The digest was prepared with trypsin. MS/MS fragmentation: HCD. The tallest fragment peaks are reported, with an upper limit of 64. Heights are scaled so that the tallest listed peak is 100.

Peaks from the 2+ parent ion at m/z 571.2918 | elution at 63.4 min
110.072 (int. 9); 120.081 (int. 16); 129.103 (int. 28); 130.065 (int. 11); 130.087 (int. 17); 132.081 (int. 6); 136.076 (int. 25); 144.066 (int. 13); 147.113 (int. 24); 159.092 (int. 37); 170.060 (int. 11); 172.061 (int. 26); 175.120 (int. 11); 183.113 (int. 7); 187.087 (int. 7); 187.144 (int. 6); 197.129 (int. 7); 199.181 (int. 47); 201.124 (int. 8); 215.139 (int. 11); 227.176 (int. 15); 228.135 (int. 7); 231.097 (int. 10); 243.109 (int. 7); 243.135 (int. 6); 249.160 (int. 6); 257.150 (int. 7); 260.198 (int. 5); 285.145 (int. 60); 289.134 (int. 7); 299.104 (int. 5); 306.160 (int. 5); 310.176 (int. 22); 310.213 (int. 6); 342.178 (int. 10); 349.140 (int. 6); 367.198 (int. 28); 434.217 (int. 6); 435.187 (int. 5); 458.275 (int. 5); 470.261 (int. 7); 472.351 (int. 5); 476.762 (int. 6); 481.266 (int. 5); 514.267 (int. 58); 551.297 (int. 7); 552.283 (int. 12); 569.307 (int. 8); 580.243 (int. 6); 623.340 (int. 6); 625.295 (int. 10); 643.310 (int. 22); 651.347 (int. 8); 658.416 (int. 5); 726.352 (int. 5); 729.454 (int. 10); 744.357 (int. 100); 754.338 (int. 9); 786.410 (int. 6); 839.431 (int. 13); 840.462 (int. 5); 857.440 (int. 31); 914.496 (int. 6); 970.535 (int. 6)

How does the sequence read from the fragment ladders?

The precursor, m/z 571.2918 with charge state 2+, has neutral mass 1140.569 Da.

y ions: C-terminus first, starting mass water plus a proton (19.018):
y1 147.113: +128.095 = K
y2 310.176: +163.063 = Y
y3 367.198: +57.022 = G
y4 514.267: +147.069 = F
y5 643.310: +129.043 = E
y6 744.357: +101.047 = T
y7 857.440: +113.083 = L/I
y8 970.535: +113.095 = L/I
From the end of the y ladder to the whole peptide (MH+): 171.04 = a gap of unknown composition

b series, read from the N-terminus, starting from a proton (1.007):
b? 172.061: +171.054 = a mass that would fit G + N
b? 285.145: +113.084 = L/I

These steps get as far as [171.054 Da]LLTEFGYK, leaving the gaps open. Read L as L or I.

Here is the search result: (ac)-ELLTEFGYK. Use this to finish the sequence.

171.054: (ac)-E, 171.053 by calculation
Peptide mass: 1140.570 Da (calculated).

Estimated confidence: 0.99
Peak annotations: 120.081 imm. F; 129.103 y1-18; 130.087 y1-17; 136.076 imm. Y; 144.066 a1; 147.113 y1; 172.061 b1; 187.144 internal-LT-28; 197.129 internal-LT-18; 199.181 internal-LL-28; 215.139 internal-LT; 227.176 internal-LL; 231.097 internal-TE; 257.150 a2; 285.145 b2; 310.176 y2; 367.198 y3; 435.187 internal-TEFG; 476.762 y8-18(2+); 481.266 b4-18; 514.267 y4; 625.295 y5-18; 643.310 y5; 726.352 y6-18; 744.357 y6; 839.431 y7-18; 857.440 y7; 970.535 y8